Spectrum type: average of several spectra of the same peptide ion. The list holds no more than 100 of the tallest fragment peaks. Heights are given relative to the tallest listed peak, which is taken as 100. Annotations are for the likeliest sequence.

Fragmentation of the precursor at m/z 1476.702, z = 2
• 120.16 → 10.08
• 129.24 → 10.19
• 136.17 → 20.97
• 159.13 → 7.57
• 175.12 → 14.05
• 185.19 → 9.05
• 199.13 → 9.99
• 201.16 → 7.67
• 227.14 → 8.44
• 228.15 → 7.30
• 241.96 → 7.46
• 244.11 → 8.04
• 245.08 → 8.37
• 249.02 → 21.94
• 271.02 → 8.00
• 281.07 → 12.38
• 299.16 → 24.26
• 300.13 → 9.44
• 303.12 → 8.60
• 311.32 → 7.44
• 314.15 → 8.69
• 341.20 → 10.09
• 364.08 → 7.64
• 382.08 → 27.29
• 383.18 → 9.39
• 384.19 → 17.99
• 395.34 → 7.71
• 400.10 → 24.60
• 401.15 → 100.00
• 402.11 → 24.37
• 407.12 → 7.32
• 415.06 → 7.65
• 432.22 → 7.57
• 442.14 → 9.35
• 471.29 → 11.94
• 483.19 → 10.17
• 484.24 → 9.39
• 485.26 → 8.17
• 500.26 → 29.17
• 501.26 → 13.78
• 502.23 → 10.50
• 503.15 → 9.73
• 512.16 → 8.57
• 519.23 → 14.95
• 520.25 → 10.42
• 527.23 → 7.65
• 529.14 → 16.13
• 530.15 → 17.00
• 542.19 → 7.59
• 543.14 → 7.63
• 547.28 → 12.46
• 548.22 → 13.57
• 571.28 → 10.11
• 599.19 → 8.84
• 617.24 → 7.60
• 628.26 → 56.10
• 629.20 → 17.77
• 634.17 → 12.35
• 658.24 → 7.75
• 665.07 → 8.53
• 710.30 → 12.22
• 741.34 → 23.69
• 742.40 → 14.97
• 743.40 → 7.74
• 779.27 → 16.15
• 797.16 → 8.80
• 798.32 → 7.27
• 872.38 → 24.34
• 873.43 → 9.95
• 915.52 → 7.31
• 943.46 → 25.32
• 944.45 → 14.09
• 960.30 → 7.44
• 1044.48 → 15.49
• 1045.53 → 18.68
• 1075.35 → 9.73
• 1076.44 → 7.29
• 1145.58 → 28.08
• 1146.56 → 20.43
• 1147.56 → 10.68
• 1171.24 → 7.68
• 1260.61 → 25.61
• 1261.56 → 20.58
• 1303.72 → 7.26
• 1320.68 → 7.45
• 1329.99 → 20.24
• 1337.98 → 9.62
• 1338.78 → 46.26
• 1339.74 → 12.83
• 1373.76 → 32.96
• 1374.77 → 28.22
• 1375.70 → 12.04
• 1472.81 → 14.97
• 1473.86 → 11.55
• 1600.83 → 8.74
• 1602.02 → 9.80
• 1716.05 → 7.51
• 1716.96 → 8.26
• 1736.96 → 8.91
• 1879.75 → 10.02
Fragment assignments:
y1 +R	175.12
y3 +PE	401.15
y4 +V	500.26
y5 +A	571.28
y6 +G	628.26
y7 +L	741.34
y8 +M	872.38
y9 +A	943.46
y10 +T	1044.48
y11 +T	1145.58
y12 +D	1260.61
y13 +L	1373.76
y14 +V	1472.81
y17 +YDQ(+0.98)	1879.75
y24(2+)	1338.78
y3-NH3	384.19
y4-NH3	483.19
b6-H2O	658.24
a2	249.02
a5	547.28
a9	1045.53
imm(F)	120.16
y3 isotope	402.11
y6 isotope	629.20
y8 isotope	873.43
y9 isotope	944.45
y11 isotope	1146.56
y12 isotope	1261.56
y13 isotope	1374.77
y14 isotope	1473.86
Best hit: YIPSNTFSYYDQ(+0.98)VLDTTAMLGAVPER (prob. 85%); else YIPSN(+0.98)TFSYYDQVLDTTAMLGAVPER (prob. 10%)
Modified residues: deamidation on Q12
Calculated monoisotopic mass: 2951.3899 Da
Matched intensity: 49%
Stretches of unproven order: Y1-I2, P3-Y9, Y10-Q12, P24-E25

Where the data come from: Origin (species): Zea mays. Fragmentation technique: HCD. Fragment m/z values are accurate only to about 0.5.